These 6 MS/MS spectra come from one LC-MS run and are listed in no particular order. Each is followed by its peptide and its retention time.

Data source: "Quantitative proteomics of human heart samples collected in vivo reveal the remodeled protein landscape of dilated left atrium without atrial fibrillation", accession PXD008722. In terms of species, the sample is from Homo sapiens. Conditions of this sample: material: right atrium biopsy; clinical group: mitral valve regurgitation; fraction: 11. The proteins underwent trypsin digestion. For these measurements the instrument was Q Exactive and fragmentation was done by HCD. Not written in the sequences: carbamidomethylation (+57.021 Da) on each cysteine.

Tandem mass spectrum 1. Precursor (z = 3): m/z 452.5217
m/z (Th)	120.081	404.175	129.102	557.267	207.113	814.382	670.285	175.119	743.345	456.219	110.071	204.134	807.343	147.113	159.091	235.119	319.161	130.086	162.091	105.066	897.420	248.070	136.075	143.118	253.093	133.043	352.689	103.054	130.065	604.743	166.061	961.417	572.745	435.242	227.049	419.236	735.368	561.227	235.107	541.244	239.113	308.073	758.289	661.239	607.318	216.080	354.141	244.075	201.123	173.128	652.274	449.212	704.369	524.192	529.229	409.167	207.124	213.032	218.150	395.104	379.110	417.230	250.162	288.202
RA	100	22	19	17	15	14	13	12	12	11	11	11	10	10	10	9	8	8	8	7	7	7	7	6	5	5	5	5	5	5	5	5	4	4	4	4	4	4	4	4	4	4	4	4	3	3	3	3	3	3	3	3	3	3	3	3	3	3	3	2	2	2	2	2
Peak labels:
- 110.071: imm H
- 120.081: imm F
- 129.102: y(1)-H2O
- 130.086: y(1)-NH3
- 133.043: imm C(cam)
- 147.113: y(1)
- 159.091: imm W
- 204.134: y(2)
- 207.113: a(2)
- 235.107: b(2)
- 239.113: internal TH
- 248.070: internal SC
- 253.093: internal HD
- 308.073: internal CM[Oxidation]
- 319.161: y(3)
- 354.141: internal THD
- 379.110: internal CM[Oxidation]A
- 395.104: internal SCM[Oxidation]
- 456.219: y(4)
- 529.229: y(9)-CH4SO 2+
- 557.267: y(5)
- 561.227: y(9) 2+
- 572.745: y(10)-CH4SO 2+
- 604.743: y(10) 2+
- 743.345: y(6)
- 814.382: y(7)
- 897.420: y(8)-CH4SO
- 961.417: y(8)
Call: FSCM[Oxidation]AWTHDGK (99%)
Retention time: 21.9 min

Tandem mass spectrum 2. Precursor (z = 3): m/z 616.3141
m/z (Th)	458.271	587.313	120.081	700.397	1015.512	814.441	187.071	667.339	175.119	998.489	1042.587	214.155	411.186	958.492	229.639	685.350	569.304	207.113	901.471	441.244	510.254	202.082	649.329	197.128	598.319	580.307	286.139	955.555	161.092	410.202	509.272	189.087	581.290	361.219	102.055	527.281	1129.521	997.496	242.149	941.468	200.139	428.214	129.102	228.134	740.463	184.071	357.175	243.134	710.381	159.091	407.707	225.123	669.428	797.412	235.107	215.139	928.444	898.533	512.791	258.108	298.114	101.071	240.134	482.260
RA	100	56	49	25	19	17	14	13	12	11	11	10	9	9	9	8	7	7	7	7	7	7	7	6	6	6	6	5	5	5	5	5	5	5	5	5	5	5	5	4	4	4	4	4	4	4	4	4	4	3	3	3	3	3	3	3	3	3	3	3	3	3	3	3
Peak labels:
- 101.071: a(1)
- 102.055: imm E
- 120.081: imm F
- 175.119: y(1)
- 184.071: internal SN-H2O
- 187.071: internal GE
- 200.139: internal NI-CO
- 202.082: internal SN
- 207.113: internal SF-CO
- 214.155: a(2)
- 215.139: internal IE-CO
- 225.123: b(2)-NH3
- 228.134: internal NI
- 229.639: y(4) 2+
- 235.107: internal SF
- 242.149: b(2)
- 243.134: internal IE
- 286.139: internal GEV
- 357.175: internal NIE
- 361.219: y(3)
- 410.202: b(4)-H2O
- 411.186: b(4)-NH3
- 428.214: b(4)
- 441.244: y(4)-NH3
- 458.271: y(4)
- 509.272: b(5)-H2O
- 510.254: b(5)-NH3
- 527.281: b(5)
- 569.304: y(5)-H2O
- 580.307: b(6)-H2O
- 581.290: b(6)-NH3
- 587.313: y(5)
- 598.319: b(6)
- 667.339: b(7)-H2O
- 685.350: b(7)
- 700.397: y(6)
- 797.412: y(7)-NH3
- 814.441: y(7)
- 901.471: y(8)
- 928.444: b(10)-H2O
- 941.468: y(9)-NH3
- 958.492: y(9)
- 997.496: y(10)-H2O
- 998.489: y(10)-NH3
- 1015.512: y(10)
- 1129.521: b(12)-H2O
Call: QLGEVASFGGSNIEPSVR (99%)
Retention time: 44.5 min

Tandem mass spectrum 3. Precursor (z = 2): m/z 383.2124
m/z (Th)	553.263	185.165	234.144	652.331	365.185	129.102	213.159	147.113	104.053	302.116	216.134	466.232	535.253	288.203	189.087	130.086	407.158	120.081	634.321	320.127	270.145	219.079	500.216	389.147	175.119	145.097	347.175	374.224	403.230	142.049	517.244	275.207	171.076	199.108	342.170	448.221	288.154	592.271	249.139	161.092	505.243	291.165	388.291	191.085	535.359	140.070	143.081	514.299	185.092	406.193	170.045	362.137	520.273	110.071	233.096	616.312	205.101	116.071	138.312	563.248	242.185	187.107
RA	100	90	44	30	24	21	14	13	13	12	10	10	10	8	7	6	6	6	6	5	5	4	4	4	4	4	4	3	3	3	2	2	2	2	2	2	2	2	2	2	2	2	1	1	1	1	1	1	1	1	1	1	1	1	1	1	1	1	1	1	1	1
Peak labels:
- 104.053: imm M
- 129.102: y(1)-H2O
- 130.086: y(1)-NH3
- 147.113: y(1)
- 161.092: internal ST-CO
- 171.076: internal ST-H2O
- 185.165: a(2)
- 187.107: internal VS
- 189.087: internal ST
- 191.085: internal MS-CO
- 205.101: internal TM-CO
- 213.159: b(2)
- 216.134: y(2)-H2O
- 219.079: internal MS
- 233.096: internal TM
- 234.144: y(2)
- 270.145: internal VST-H2O
- 288.154: internal VST
- 302.116: internal STM-H2O
- 320.127: internal STM
- 347.175: y(3)-H2O
- 365.185: y(3)
- 407.158: internal STMS
- 448.221: y(4)-H2O
- 466.232: y(4)
- 535.253: y(5)-H2O
- 553.263: y(5)
- 634.321: y(6)-H2O
- 652.331: y(6)
Call: LVSTMSK (99%)
Retention time: 11.3 min

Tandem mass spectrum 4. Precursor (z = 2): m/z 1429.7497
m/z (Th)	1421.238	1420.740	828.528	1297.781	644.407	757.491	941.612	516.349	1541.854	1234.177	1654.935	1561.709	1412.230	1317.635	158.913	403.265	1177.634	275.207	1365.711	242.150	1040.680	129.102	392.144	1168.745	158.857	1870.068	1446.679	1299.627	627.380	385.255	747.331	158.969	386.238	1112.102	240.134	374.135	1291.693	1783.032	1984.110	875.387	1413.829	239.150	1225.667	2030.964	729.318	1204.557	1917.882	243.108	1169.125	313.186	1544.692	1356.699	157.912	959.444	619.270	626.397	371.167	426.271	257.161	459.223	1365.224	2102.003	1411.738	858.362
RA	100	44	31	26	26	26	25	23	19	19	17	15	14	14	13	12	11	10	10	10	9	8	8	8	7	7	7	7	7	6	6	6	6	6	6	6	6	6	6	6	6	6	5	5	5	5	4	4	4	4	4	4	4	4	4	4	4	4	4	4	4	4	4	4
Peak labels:
- 129.102: y(1)-H2O
- 242.150: internal LQ
- 243.108: internal NQ
- 257.161: internal QK
- 275.207: y(2)
- 313.186: internal ALQ
- 371.167: internal NQQ
- 374.135: b(3)-H2O
- 385.255: y(3)-H2O
- 386.238: y(3)-NH3
- 392.144: b(3)
- 403.265: y(3)
- 426.271: internal LALQ
- 516.349: y(4)
- 619.270: b(5)
- 627.380: y(5)-NH3
- 644.407: y(5)
- 729.318: b(6)-H2O
- 747.331: b(6)
- 757.491: y(6)
- 828.528: y(7)
- 858.362: b(7)-NH3
- 875.387: b(7)
- 941.612: y(8)
- 959.444: b(16) 2+
- 1040.680: y(9)
- 1112.102: y(19)-NH3 2+
- 1168.745: y(10)
- 1169.125: y(20)-NH3 2+
- 1177.634: y(20) 2+
- 1204.557: b(10)
- 1225.667: y(21)-NH3 2+
- 1234.177: y(21) 2+
- 1291.693: y(22) 2+
- 1297.781: y(11)
- 1299.627: b(11)-H2O
- 1317.635: b(11)
- 1356.699: b(23) 2+
- 1365.224: y(23) 2+
- 1420.740: parent-H2O 2+
- 1421.238: parent-NH3 2+
- 1446.679: b(12)
- 1541.854: y(13)
- 1544.692: b(13)-NH3
- 1561.709: b(13)
- 1654.935: y(14)
- 1783.032: y(15)
- 1870.068: y(16)
- 1917.882: b(16)
- 1984.110: y(17)
- 2030.964: b(17)
- 2102.003: b(18)
Call: EFDINQQNSKIEDEQVLALQLQKK (99%)
Retention time: 46.9 min

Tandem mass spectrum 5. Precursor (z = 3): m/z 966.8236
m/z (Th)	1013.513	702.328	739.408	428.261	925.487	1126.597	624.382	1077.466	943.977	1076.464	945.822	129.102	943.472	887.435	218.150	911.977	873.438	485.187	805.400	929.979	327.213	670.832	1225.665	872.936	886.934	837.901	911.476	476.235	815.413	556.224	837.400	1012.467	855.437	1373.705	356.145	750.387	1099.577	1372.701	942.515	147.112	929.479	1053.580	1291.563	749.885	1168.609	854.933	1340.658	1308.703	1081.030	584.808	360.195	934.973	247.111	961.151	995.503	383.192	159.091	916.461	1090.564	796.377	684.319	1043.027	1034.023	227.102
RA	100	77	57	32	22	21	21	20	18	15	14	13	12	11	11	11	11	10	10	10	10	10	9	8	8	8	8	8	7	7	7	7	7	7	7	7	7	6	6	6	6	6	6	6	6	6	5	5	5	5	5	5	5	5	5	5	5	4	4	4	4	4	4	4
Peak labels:
- 129.102: y(1)-H2O
- 147.112: y(1)
- 159.091: imm W
- 218.150: y(2)
- 227.102: internal PE
- 247.111: internal VM[Oxidation]
- 327.213: b(3)
- 356.145: internal PEE
- 360.195: internal M[Oxidation]VL
- 428.261: b(4)
- 476.235: y(4)
- 485.187: internal PEEE
- 556.224: internal PEEEA
- 584.808: b(10) 2+
- 624.382: b(6)
- 670.832: b(12) 2+
- 684.319: y(6)-H2O
- 702.328: y(6)
- 739.408: b(7)
- 815.413: y(7)
- 837.400: b(15) 2+
- 837.901: b(15) 2+ 13C
- 886.934: b(16) 2+
- 887.435: b(16) 2+ 13C
- 916.461: y(8)
- 925.487: b(8)
- 943.472: b(17) 2+
- 943.977: b(17) 2+ 13C
- 961.151: parent-NH3 3+
- 995.503: y(9)-H2O
- 1013.513: y(9)
- 1053.580: b(9)
- 1090.564: b(20)-NH3 2+
- 1126.597: y(10)
- 1168.609: b(10)
- 1225.665: y(11)
- 1308.703: y(12)-CH4SO
- 1340.658: b(12)
- 1372.701: y(12)
- 1373.705: y(12) 13C
Call: RVATPVDWKDGDSVM[Oxidation]VLPTIPEEEAK (99%)
Retention time: 48.7 min

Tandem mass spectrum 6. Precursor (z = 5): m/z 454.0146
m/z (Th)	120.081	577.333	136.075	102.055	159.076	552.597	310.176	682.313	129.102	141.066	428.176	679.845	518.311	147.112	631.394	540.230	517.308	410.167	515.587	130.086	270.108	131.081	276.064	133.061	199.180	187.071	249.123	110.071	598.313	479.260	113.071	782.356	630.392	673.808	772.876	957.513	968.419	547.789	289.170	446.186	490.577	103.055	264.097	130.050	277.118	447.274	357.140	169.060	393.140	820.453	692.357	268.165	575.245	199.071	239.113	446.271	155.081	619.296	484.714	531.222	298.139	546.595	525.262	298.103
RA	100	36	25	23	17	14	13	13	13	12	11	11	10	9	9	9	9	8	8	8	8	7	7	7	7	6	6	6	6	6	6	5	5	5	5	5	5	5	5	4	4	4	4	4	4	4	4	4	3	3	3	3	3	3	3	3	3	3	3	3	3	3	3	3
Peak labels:
- 102.055: imm E
- 110.071: imm H
- 120.081: imm F
- 129.102: y(1)-H2O
- 130.086: y(1)-NH3
- 131.081: a(2)
- 136.075: imm Y
- 141.066: b(2)-H2O
- 147.112: y(1)
- 155.081: internal PG
- 159.076: b(2)
- 169.060: internal EG-H2O
- 187.071: internal EG
- 239.113: internal TH
- 249.123: internal FE-CO
- 268.165: internal PGI
- 270.108: b(3)-H2O
- 277.118: internal FE
- 289.170: y(5) 2+
- 310.176: y(2)
- 357.140: b(4)-H2O
- 428.176: b(5)-H2O
- 446.186: b(5)
- 479.260: y(8) 2+
- 515.587: y(13) 3+
- 531.222: internal EYTH
- 547.789: y(9) 2+
- 575.245: b(6)-H2O
- 577.333: y(5)
- 598.313: y(10) 2+
- 679.845: y(11) 2+
- 692.357: y(6)
- 772.876: y(13) 2+
- 820.453: y(7)
- 957.513: y(8)
Call: GTESAFEGEYTHHKDPGIYK (99%)
Retention time: 26.5 min